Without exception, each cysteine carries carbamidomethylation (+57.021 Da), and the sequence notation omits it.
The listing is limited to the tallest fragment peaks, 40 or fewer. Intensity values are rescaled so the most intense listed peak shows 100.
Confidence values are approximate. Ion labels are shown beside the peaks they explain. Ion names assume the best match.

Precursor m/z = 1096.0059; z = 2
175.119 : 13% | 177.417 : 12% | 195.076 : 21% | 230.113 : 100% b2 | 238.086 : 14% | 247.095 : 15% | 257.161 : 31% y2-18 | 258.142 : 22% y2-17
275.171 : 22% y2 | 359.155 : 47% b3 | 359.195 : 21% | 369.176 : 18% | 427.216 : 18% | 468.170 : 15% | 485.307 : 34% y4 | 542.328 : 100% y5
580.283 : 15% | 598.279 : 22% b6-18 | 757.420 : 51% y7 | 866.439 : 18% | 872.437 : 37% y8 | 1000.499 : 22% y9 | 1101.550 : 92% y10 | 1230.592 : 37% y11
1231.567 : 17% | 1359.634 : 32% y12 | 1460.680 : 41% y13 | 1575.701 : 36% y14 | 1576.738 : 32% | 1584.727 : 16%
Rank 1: TQESGLDTEETQDSQGPLQK
Match confidence: 99%
Molecular formula: C88H143N25O40
Monoisotopic mass: 2189.9924 Da
Error: +2.2 ppm
Share of listed intensity explained: 75%
Cleavages seen: 13 of 19
Order not fixed by the main ion series: T1-Q2, S4-L6, S14-Q15, P17-L18, Q19-K20

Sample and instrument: The sample material stems from Rattus norvegicus. The sample: material: bone marrow mesenchymal stem cells (lysate); pull-down: IgG control; extract: immunoprecipitate. The proteins had been digested by trypsin. Measured on Q Exactive. The peak lists were processed by MaxQuant, which moves fragments of known charge to their 1+ m/z.